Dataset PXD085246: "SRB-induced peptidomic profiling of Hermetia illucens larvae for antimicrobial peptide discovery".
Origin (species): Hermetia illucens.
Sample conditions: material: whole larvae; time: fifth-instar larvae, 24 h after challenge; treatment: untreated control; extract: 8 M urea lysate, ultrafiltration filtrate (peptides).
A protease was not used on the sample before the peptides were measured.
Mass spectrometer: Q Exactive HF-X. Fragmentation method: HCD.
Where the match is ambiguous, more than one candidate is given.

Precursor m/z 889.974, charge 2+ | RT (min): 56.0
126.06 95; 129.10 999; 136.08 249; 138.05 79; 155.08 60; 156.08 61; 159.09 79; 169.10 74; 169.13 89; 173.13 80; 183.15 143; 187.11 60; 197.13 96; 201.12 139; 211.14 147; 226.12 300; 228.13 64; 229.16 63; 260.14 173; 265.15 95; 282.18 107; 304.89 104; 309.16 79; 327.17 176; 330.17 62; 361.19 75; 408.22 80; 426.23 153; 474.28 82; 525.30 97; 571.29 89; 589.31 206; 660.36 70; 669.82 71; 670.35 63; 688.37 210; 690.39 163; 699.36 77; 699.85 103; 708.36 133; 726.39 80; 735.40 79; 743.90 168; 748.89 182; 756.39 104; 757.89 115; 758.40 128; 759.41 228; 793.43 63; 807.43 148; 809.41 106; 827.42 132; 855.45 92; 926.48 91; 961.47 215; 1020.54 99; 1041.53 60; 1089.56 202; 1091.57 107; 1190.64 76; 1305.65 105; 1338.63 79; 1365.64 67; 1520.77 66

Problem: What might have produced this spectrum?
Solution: KMTLDVASDKPQTVVF, 99%

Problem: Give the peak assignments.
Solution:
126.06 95 [?]; 129.10 999 [?]; 136.08 249 [?]; 138.05 79 [?]; 155.08 60 [?]; 156.08 61 [?]; 159.09 79 [?]; 169.10 74 [?]; 169.13 89 [?]; 173.13 80 [?]; 183.15 143 [?]; 187.11 60 [?]; 197.13 96 [?]; 201.12 139 [?]; 211.14 147 [?]; 226.12 300 [?]; 228.13 64 [?]; 229.16 63 [?]; 260.14 173 [b2]; 265.15 95 [y2]; 282.18 107 [?]; 304.89 104 [?]; 309.16 79 [internal PQT-H2O]; 327.17 176 [internal PQT]; 330.17 62 [internal TLD]; 361.19 75 [b3]; 408.22 80 [?]; 426.23 153 [internal PQTV]; 474.28 82 [b4]; 525.30 97 [internal PQTVV]; 571.29 89 [b5-H2O]; 589.31 206 [b5]; 660.36 70 [?]; 669.82 71 [?]; 670.35 63 [?]; 688.37 210 [b6]; 690.39 163 [y6]; 699.36 77 [b13-H2O^2]; 699.85 103 [b13-NH3^2]; 708.36 133 [b13^2]; 726.39 80 [?]; 735.40 79 [?]; 743.90 168 [?]; 748.89 182 [b14-H2O^2]; 756.39 104 [?]; 757.89 115 [b14^2]; 758.40 128 [b14^2 iso1]; 759.41 228 [b7]; 793.43 63 [?]; 807.43 148 [b15^2]; 809.41 106 [?]; 827.42 132 [?]; 855.45 92 [?]; 926.48 91 [?]; 961.47 215 [b9]; 1020.54 99 [y9]; 1041.53 60 [?]; 1089.56 202 [b10]; 1091.57 107 [y10]; 1190.64 76 [y11]; 1305.65 105 [y12]; 1338.63 79 [?]; 1365.64 67 [?]; 1520.77 66 [?]

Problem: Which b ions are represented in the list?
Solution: b2, b3, b4, b5, b6, b7, b9, b10, b13, b14 and b15.